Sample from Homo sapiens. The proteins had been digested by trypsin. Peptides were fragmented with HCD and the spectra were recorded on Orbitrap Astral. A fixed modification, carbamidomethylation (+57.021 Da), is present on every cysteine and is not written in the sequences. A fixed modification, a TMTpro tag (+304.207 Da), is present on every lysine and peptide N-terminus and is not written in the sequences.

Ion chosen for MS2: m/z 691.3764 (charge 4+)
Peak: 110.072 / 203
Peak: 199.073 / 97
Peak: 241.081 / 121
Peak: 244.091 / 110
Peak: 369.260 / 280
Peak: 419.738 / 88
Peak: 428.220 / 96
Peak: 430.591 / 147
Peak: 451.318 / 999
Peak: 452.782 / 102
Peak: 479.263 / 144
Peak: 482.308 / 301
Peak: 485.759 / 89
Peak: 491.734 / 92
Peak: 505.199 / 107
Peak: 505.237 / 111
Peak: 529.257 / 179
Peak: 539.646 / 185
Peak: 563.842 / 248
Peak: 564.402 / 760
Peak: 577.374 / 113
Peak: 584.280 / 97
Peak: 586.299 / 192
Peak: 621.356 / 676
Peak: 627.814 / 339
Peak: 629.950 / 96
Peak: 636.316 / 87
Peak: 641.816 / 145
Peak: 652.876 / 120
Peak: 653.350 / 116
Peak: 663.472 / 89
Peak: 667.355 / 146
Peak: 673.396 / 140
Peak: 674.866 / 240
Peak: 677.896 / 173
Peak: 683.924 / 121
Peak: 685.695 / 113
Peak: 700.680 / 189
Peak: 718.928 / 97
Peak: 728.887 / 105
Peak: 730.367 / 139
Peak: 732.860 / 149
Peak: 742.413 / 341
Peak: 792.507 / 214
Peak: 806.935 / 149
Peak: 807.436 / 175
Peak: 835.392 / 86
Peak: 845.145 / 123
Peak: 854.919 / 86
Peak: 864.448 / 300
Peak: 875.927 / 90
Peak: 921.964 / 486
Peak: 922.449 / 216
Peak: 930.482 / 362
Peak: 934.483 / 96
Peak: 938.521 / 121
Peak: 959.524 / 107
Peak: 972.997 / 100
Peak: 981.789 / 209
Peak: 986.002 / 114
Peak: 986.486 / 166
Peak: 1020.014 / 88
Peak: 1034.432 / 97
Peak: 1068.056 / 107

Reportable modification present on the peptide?
No, there is none to report.

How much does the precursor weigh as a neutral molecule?
The neutral mass is 2761.476 Da, from (m/z − 1.00728) × 4.

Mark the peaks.
y(1) 451.318, y(2) 564.402, y(3) 663.472, y(4) 792.507, b(1)++ 369.260, b(3)++ 482.308, b(4)++ 563.842, b(5)++ 621.356, b(6)++ 677.896, b(7)++ 742.413, b(8)++ 806.935, b(9)++ 864.448, b(10)++ 921.964, b(11)++ 986.002, internal DQ 244.091, b(8)++ iso1 807.436

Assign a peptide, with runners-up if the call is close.
KPEYDLEEDDQEVLK - 0.99

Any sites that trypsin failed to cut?
Zero missed sites.

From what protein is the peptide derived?
Origin recognition complex subunit 2 (ORC2, Q13416), residues 52 to 66.

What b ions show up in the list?
b1, b3, b4, b5, b6, b7, b8, b9, b10 and b11.